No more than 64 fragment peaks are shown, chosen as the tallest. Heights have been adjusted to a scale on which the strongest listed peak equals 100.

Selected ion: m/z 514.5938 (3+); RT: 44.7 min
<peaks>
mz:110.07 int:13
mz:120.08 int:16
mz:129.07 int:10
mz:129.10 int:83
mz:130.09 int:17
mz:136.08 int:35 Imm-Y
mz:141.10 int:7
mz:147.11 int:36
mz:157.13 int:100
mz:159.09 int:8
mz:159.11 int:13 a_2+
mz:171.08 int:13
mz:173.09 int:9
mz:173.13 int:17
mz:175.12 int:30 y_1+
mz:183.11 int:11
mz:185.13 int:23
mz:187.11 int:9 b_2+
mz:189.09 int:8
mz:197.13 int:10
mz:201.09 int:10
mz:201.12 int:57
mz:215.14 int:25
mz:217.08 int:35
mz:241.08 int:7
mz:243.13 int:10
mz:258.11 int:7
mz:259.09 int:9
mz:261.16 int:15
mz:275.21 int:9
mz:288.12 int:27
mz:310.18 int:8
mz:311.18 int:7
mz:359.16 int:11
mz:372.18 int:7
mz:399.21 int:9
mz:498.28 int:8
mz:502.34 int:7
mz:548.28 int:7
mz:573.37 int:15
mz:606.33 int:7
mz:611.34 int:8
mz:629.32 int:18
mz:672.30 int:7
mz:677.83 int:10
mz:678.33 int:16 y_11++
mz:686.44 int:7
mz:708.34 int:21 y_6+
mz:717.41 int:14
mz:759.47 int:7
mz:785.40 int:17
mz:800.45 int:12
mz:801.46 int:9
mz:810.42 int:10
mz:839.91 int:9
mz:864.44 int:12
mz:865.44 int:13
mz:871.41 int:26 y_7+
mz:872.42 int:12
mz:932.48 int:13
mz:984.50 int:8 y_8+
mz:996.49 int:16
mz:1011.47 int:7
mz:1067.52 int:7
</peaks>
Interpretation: VSLEEIYSGC[Carbamidomethyl]TKR, probability 85%; alternatively LAQSNGWGVMVSHR, probability 10%
Chemical formula: C65H108N18O23S; Theoretical neutral mass: 1540.7555 Da; Error: +2.6 ppm; Bond coverage: 5 of 12; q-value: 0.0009; Source protein: DnaJ homolog subfamily B member 4 (Dnajb4, Q9D832); Organism: Mus musculus; Observed mass: 1540.760 Da

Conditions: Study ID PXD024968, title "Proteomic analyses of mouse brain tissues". The sample was taken from Mus musculus. Peptides were generated by digestion with trypsin. Instrument and fragmentation method: Q Exactive HF, HCD.